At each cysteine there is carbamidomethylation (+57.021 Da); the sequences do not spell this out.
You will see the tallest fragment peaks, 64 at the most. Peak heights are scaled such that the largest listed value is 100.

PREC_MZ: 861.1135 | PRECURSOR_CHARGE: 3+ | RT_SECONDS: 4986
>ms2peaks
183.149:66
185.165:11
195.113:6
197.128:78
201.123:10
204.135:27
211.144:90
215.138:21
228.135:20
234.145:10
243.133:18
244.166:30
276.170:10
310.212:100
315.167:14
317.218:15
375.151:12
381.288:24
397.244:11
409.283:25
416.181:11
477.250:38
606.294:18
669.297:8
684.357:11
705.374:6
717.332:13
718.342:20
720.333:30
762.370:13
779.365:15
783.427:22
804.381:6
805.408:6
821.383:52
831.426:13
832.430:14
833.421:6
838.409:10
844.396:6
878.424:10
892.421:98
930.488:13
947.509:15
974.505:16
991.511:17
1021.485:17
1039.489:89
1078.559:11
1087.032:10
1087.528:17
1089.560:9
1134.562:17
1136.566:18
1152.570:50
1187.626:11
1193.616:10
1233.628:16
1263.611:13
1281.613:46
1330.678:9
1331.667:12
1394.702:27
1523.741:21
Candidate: VPLVSTADFKEIELFATNECLGK, confident
Theoretical neutral mass: 2580.3145 Da; Mass error: +1.6 ppm; Intensity explained: 76%; Bonds covered: 17 of 22; Source protein: beta-N-acetylhexosaminidase (DPMN_001001, A0A9D4MGY9); Residues: 394-416; Measured neutral mass: 2580.319 Da
Ion assignments:
ion	m/z
int(PL-CO)	183.149
b(2)+	197.128
y(2)+	204.135
int(PL)	211.144
int(EI-CO)	215.138
int(EI)	243.133
int(FK)	276.170
b(3)+	310.212
y(3)+	317.218
int(STAD)	375.151
a(4)+	381.288
int(PLVS)	397.244
b(4)+	409.283
int(ATNE)	416.181
y(4)+	477.250
y(5)+	606.294
y(6)+	720.333
y(13)++	762.370
b(8)+	783.427
y(7)+	821.383
y(8)+	892.421
b(9)+	930.488
y(9)-H2O+	1021.485
y(9)+	1039.489
y(19)++	1087.032
y(19)++ iso1	1087.528
y(10)-H2O+	1134.562
y(20)++	1136.566
y(10)+	1152.570
b(11)+	1187.626
y(11)-H2O+	1263.611
y(11)+	1281.613
y(12)+	1394.702
y(13)+	1523.741

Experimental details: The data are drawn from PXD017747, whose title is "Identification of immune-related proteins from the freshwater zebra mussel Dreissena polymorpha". Organism: Dreissena polymorpha. Digested with trypsin. Measured on Q Exactive HF.